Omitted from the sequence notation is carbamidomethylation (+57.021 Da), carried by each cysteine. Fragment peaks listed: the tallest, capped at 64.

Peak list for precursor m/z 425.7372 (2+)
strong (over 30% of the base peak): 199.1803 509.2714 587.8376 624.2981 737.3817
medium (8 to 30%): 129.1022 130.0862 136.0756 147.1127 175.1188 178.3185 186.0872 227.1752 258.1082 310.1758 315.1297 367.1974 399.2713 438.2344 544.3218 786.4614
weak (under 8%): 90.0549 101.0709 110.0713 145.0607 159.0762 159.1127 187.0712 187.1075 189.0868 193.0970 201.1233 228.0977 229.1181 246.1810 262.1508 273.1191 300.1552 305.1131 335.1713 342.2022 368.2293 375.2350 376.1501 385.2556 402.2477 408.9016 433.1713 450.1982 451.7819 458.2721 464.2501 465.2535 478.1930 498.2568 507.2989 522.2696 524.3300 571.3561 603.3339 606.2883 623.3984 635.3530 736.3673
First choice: LLDAAGYK
Assignment confidence: 99%
Modified residues: none
Monoisotopic mass: 849.4596 Da
Mass error: +0.3 ppm
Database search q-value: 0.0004
Observed mass: 849.460 Da
Residues whose order the peaks leave open: none
Interpreted peaks: y1-H2O (129.1022), y1-NH3 (130.0862), imm Y (136.0756), y1 (147.1127), int DA-CO (159.0762), int DA (187.0712), a2 (199.1803), int LD-CO (201.1233), b2 (227.1752), int LD (229.1181), int DAA (258.1082), int LDA (300.1552), y2 (310.1758), int DAAG (315.1297), b3 (342.2022), y3 (367.1974), y4 (438.2344), y5 (509.2714), y6-H2O (606.2883), y6 (624.2981), y7 (737.3817)

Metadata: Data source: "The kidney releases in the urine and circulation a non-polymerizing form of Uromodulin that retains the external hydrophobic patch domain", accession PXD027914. Conditions of this sample: organism: Homo sapiens; method: Orbitrap Fusion Lumos, trypsin digest, EThcD. Digest: trypsin. Fragmentation | HCD.